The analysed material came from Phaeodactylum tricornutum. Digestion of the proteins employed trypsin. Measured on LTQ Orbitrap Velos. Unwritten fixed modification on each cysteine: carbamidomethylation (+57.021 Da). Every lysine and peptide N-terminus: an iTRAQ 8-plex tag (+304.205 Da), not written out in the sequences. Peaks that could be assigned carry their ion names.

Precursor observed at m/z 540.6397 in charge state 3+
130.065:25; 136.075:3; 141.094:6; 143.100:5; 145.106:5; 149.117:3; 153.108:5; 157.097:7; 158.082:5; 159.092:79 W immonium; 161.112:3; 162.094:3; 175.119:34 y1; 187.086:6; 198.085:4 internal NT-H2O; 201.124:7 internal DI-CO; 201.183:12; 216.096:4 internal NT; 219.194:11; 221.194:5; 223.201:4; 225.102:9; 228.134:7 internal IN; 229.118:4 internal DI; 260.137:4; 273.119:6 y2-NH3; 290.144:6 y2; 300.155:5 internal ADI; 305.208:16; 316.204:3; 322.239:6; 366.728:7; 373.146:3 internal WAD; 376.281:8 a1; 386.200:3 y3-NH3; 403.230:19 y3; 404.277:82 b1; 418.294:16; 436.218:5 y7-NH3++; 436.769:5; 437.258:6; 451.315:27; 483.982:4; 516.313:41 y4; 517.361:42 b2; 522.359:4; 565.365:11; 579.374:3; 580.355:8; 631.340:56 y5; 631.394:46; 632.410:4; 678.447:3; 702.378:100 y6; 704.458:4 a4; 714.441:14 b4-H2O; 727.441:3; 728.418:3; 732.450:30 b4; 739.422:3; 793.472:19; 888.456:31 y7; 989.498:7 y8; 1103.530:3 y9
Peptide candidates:
* VINTWADIIN[Deamidated]R, 0.99
Calculated mass: 1618.8986 Da
Precursor error: -0.8 ppm
Explained intensity: 65%
Backbone bonds with an ion: 10 of 10
Precursor neutral mass: 1618.897 Da
Order taken from the database: none